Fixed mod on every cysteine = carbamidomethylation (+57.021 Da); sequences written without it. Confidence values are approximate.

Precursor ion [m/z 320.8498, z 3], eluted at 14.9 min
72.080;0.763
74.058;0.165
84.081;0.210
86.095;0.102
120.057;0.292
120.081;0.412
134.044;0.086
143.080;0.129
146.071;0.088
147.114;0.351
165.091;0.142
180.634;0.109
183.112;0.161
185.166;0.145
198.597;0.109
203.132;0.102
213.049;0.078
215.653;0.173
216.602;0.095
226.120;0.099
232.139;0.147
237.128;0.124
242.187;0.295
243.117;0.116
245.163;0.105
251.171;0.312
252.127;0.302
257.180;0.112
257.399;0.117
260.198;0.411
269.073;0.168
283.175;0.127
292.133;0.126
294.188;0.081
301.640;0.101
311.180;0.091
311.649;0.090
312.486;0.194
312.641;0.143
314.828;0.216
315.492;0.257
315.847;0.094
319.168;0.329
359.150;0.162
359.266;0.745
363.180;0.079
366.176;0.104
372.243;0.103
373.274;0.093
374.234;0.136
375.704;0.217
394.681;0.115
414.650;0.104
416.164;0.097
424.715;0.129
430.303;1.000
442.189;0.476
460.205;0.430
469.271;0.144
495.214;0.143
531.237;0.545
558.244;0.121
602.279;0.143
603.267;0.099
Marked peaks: 72.080 = imm. V; 84.081 = imm. K-NH3; 86.095 = imm. L/I; 143.080 = AA internal; 147.114 = y1; 215.653 = y4++; 226.120 = b2-H2O; 242.187 = y2-H2O; 251.171 = y5++; 260.198 = y2; 301.640 = b6++; 359.150 = b3; 359.266 = y3; 430.303 = y4; 442.189 = b4-H2O; 460.205 = b4; 531.237 = b5; 602.279 = b6
Proposed peptide: KDDTAAVLK
Conf.: confident
PTMs: none
Formula: C41H73N11O15
Calculated mass: 959.5288 Da
Mass error: -1.2 ppm
Bond coverage: 6 of 8
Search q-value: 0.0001
Protein: adenylate kinase (L484_002680, W9RSI3)
Residues: 188-196
Precursor neutral mass: 959.528 Da

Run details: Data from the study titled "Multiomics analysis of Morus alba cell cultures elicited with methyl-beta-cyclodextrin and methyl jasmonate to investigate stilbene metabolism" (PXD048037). Material from Morus alba was analysed. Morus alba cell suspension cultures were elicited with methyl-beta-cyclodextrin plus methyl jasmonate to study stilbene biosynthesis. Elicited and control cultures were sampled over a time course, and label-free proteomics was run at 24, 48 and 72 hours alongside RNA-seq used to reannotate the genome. Sample details: material: suspension culture cells; extract: total protein, phenol extraction, tryptic digest. Proteins were subjected to digestion with trypsin. Note that the data were acquired on 6550 iFunnel Q-TOF LC/MS with CID fragmentation.